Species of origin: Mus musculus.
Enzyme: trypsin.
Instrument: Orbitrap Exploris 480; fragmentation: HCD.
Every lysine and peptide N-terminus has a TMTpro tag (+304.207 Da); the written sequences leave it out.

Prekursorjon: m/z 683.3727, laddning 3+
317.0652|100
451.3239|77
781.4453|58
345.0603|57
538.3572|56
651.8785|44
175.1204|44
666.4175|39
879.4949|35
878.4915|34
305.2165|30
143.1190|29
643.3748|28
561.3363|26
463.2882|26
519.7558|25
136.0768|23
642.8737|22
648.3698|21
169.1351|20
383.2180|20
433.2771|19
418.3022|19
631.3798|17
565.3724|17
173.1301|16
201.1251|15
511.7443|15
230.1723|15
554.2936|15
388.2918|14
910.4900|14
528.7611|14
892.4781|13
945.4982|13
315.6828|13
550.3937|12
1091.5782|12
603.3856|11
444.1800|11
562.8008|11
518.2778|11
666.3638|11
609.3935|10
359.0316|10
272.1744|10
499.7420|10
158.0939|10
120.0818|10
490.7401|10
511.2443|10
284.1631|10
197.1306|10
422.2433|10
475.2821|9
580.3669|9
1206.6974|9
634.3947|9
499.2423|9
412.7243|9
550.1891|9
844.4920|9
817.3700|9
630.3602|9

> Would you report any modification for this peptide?
No reportable modification.

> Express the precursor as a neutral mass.
It is 2047.096 Da, since (m/z − 1.00728) × 3 gives that value.

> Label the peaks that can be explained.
[(158.0939, "y1-NH3"), (175.1204, "y1"), (305.2165, "whole tag"), (383.2180, "y3"), (433.2771, "b1"), (561.3363, "b2"), (630.3602, "b3-H2O"), (648.3698, "b3"), (781.4453, "y7"), (844.4920, "b5"), (878.4915, "y8"), (879.4949, "y8 isotope")]

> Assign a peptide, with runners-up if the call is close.
#1 QQSPVNPDPVALDAHR (99%)

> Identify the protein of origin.
Protein CBFA2T1 (Runx1t1, Q61909), residues 388 to 403.

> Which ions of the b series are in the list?
b1, b2, b3 and b5.

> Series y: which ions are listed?
y1, y3, y7 and y8.

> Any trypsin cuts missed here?
None present.